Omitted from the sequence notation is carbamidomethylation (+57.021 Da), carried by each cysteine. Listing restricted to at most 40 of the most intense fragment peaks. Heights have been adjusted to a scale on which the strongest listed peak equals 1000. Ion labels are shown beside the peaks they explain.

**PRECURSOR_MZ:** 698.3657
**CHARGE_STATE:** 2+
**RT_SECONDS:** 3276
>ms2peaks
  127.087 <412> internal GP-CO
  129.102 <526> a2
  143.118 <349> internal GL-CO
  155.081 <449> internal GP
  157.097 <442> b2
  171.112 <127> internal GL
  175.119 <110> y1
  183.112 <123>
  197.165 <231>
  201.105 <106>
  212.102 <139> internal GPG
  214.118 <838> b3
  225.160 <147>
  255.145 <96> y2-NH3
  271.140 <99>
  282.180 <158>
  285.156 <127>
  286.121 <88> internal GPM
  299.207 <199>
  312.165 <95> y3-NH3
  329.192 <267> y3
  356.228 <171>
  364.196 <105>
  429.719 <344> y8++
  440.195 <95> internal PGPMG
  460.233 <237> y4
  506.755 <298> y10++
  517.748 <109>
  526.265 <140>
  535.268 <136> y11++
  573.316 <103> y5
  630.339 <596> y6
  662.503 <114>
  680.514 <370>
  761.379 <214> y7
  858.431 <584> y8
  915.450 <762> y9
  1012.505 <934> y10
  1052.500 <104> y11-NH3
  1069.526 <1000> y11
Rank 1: GVGLGPGPMGLMGPR (prob. 99%)
Modified residues: none; Monoisotopic mass: 1394.7163 Da; Precursor error: +0.4 ppm; Matched intensity: 81%; Protein's organism: Homo sapiens; Observed mass: 1394.717 Da; Stretches of unproven order: G1-V2, G13-P14

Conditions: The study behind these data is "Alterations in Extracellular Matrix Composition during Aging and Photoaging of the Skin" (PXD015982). The biological material was derived from Homo sapiens. Experimental condition: material: skin, inner arm (sun-protected). The proteins had been digested by trypsin. Data acquired on LTQ Orbitrap Velos.